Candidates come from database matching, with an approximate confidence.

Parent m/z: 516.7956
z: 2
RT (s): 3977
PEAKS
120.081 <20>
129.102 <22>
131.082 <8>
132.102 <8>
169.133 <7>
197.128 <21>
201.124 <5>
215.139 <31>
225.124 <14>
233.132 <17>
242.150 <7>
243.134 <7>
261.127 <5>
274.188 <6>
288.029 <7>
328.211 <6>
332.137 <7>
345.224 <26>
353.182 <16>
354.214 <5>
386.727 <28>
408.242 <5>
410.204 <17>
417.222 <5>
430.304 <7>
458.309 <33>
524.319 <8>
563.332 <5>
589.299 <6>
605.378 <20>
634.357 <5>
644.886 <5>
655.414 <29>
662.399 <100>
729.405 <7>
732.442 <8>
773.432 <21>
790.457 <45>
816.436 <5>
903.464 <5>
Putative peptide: ELQGFIARV
Certainty: 0.99
Alternatives: none close
Modified residues: none; Chemical formula: C47H77N13O13; Calculated mass: 1031.5764 Da; Intensity explained: 60%; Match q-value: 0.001
Ions assigned: y2 = 274.188; y3 = 345.224; y4 = 458.309; y5 = 605.378; y6 = 662.399; y7 = 790.457; b2 = 243.134; y7-NH3 = 773.432; b2-H2O = 225.124; b3-H2O = 353.182; b4-H2O = 410.204; a2 = 215.139; LQ internal = 242.150; immonium F = 120.081

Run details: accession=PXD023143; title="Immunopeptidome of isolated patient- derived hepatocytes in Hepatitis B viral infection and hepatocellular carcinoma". Origin (species): Homo sapiens. The sample: extract: HLA-I bound peptides (immunoprecipitation). The workflow contained no protease digestion step. Spectra from Orbitrap Fusion Lumos, fragmentation method HCD.